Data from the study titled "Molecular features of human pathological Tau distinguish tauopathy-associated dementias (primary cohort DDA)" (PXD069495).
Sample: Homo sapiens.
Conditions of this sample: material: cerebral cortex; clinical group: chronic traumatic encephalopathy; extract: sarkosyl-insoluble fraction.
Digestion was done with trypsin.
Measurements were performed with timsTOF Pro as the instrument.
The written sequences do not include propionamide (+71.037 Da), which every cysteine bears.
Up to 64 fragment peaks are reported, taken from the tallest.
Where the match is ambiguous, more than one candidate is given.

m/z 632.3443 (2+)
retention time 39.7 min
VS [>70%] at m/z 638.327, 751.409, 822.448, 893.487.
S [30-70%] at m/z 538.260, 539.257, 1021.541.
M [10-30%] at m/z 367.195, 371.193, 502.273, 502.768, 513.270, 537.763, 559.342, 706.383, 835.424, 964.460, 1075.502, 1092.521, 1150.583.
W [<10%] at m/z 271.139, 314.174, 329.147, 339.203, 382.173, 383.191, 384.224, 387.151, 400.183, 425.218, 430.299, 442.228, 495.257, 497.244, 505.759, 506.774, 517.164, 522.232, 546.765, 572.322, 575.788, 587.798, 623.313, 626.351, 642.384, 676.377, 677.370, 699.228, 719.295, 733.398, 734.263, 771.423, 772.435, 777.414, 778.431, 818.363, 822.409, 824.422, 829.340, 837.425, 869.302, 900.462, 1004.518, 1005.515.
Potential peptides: {"LEQAALVNYSR": "99%"}
Chemical formula: C55H90N16O18
Theoretical neutral mass: 1262.6619 Da
Mass error: +9.6 ppm
Cleavages seen: 8 of 10
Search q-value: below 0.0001
Protein's organism: Homo sapiens
Precursor neutral mass: 1262.674 Da
Specificity: one end was not made by the enzyme
Order not fixed by the main ion series: Y9-R11
Peak annotations: 271.139 int QAA, 329.147 int EQA, 371.193 b3, 384.224 int QAAL, 400.183 int EQAA, 425.218 y3, 442.228 b4, 495.257 b5-H2O, 502.273 y9-H2O++, 502.768 y9-NH3++, 513.270 b5, 522.232 y4-NH3, 539.257 y4, 626.351 b6, 638.327 y5, 733.398 y6-H2O, 751.409 y6, 822.448 y7, 893.487 y8, 1004.518 y9-NH3, 1005.515 y9-NH3 isotope, 1021.541 y9, 1150.583 y10